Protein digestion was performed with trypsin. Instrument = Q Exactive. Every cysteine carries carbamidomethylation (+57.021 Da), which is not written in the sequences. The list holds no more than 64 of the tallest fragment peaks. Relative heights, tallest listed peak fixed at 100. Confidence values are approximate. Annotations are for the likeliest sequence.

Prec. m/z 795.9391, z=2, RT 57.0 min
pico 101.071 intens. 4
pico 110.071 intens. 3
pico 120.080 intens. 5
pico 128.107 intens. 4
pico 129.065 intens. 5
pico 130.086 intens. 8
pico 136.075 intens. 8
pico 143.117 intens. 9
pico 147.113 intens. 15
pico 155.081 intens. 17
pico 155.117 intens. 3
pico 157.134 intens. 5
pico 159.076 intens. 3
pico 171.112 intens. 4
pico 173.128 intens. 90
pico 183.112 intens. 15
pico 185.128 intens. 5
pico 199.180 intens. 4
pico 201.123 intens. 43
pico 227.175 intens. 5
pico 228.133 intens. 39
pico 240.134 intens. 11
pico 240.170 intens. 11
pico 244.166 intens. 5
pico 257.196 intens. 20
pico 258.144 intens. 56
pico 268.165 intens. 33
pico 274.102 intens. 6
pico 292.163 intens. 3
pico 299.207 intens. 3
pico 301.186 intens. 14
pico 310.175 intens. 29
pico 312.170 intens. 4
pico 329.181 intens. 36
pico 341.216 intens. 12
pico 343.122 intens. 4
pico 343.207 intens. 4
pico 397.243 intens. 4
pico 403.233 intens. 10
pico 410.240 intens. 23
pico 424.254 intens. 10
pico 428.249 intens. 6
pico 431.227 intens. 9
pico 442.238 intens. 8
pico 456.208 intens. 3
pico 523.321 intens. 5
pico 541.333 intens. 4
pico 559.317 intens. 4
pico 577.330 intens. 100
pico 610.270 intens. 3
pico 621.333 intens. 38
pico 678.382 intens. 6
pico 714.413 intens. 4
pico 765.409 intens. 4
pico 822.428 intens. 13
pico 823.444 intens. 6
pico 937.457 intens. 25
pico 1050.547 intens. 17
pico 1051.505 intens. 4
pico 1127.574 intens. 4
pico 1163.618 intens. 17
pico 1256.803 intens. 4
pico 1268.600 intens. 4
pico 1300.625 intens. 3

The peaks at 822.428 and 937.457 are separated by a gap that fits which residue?
The spacing of 115.029 matches aspartate (D), whose residue mass is 115.027.

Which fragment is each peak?
101.071: int(GA-CO)
129.065: int(GA)
130.086: y1-NH3
136.075: imm. Y
143.117: int(AV-CO)
147.113: y1
155.081: int(PG)
171.112: int(AV)
173.128: a2
183.112: b2-H2O
199.180: int(LI-CO)
201.123: b2
227.175: int(LI)
228.133: int(VGA)
240.134: b3-H2O
258.144: b3
268.165: int(PGI)
292.163: y2-H2O
301.186: a4
310.175: y2
329.181: b4
341.216: int(GAVL)
410.240: b5-H2O
428.249: b5
431.227: int(PGIY)
523.321: b6-H2O
541.333: b6
577.330: y5
678.382: y6
765.409: y7
822.428: y8
937.457: y9
1050.547: y10
1163.618: y11

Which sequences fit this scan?
TVGAVLIDGSTPGIYK [secure, 99%]

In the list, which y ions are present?
y1, y2, y5, y6, y7, y8, y9, y10 and y11.

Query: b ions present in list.
b2, b3, b4, b5 and b6.

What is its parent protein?
N-acetyltransferase domain-containing protein (HMPREF9195_02024, A0AA87NPA0, Treponema medium), residues 138 to 153.

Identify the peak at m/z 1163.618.
The ion at m/z 1163.618 is y11, corresponding to the last 11 residues (LIDGSTPGIYK), charge 1+.